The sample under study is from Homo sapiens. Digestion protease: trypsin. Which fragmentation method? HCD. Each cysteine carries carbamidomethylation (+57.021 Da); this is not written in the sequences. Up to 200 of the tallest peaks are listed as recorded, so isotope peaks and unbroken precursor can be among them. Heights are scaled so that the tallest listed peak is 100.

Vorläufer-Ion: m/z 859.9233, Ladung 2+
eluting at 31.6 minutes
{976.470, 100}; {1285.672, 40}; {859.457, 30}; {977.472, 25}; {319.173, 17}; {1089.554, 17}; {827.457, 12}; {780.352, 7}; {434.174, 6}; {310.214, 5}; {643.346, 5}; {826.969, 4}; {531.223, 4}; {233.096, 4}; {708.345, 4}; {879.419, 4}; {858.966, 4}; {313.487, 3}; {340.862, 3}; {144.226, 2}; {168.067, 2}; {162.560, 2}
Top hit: MTNSPVLPVGSTTN[+0.9840]GSR
Confidence: near certain, 99%
Error: +0.9 ppm
Share of listed intensity explained: 78%
Protein match: Zinc finger E-box-binding homeobox 1 (ZEB1, P37275)
Protein positions: 683-699
Neutral mass: 1717.832 Da
Order not shown by the fragments: M1-T2, N3-S4, G10-N14, G15-R17
Matched peaks: 233.10 -> b2, 310.21 -> internal-PVL, 319.17 -> y3, 434.17 -> b4, 531.22 -> b5, 643.35 -> y13^2, 780.35 -> y8, 879.42 -> y9, 976.47 -> y10, 977.47 -> y10 M+1, 1089.55 -> y11, 1285.67 -> y13